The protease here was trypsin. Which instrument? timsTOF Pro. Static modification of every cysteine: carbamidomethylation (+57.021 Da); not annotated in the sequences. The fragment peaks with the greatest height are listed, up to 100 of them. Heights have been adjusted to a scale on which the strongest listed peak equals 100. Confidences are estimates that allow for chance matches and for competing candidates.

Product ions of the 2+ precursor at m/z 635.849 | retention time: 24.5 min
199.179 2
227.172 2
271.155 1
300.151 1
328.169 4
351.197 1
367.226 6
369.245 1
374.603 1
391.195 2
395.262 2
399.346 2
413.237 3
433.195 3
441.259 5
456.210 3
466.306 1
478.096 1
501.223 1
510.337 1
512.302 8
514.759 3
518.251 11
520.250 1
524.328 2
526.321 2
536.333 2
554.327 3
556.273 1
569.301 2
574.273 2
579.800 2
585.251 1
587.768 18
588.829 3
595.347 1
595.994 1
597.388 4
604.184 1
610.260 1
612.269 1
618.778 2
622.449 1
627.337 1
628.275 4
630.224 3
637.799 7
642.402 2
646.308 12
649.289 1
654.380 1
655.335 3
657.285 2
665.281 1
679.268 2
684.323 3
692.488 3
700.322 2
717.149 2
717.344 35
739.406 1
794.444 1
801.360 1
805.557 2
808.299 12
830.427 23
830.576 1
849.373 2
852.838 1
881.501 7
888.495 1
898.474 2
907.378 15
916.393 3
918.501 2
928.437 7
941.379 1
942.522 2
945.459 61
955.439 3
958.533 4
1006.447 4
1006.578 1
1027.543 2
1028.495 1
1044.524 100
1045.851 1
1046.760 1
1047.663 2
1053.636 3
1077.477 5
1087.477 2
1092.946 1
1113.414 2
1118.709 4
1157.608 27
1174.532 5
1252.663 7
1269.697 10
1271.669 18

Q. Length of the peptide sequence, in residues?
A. Peptide length = 11 residues.

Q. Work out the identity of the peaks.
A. 199.18 = a2, 227.17 = b2, 300.15 = int(DLA), 441.26 = b4, 501.22 = y4-NH3, 518.25 = y4, 536.33 = b5-H2O, 627.34 = p-NH3 2+, 646.31 = y5, 700.32 = y6-NH3, 717.34 = y6, 830.43 = y7, 881.50 = b8, 928.44 = y8-NH3, 945.46 = y8, 1044.52 = y9, 1157.61 = y10

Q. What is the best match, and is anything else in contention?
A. ILVDLAQQQDK
Confidence: 99%

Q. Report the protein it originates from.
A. T-complex protein 1 subunit alpha (PDIGIT_LOCUS1737, A0A9W4XKS5), residues 83 to 93.